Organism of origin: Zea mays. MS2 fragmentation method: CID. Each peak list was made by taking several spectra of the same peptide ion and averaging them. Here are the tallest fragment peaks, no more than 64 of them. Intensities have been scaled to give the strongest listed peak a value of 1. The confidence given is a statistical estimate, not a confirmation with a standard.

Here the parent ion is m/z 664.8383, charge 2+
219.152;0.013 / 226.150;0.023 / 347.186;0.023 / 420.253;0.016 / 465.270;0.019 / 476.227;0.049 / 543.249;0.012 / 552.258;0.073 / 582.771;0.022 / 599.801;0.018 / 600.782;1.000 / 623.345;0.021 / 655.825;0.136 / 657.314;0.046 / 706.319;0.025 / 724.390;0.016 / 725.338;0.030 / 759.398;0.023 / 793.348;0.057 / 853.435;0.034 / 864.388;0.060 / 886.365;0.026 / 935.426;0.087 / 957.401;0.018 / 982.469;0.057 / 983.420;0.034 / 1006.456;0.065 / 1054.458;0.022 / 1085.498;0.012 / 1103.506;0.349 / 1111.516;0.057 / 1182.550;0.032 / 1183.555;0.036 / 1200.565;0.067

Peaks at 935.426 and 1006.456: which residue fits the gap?
The spacing comes out at 71.030. That corresponds to alanine (A), residue mass 71.037.

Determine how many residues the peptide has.
The peptide is 13 residues long.

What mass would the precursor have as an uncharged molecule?
Applying (m/z − 1.00728) × 2 yields 1327.662 Da.

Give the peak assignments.
600.78 (y12^2+), 1103.51 (y11), 655.83 (prec-H2O^2+), 935.43 (y9), 552.26 (y11^2+), 1200.57 (y12), 1006.46 (y10), 864.39 (y8), 793.35 (y7), 982.47 (b10), 1111.52 (b11), 476.23 (y4), 1183.56 (y12-NH3), 853.44 (b9), 1182.55 (b12), 706.32 (y6), 347.19 (y3), 226.15 (b2), 582.77 (b12-H2O^2+), 623.35 (b7), 465.27 (b5), 724.39 (b8), 543.25 (y11-H2O^2+), 1085.50 (y11-H2O)

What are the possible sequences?
KPPAAASTEEEAK, 99%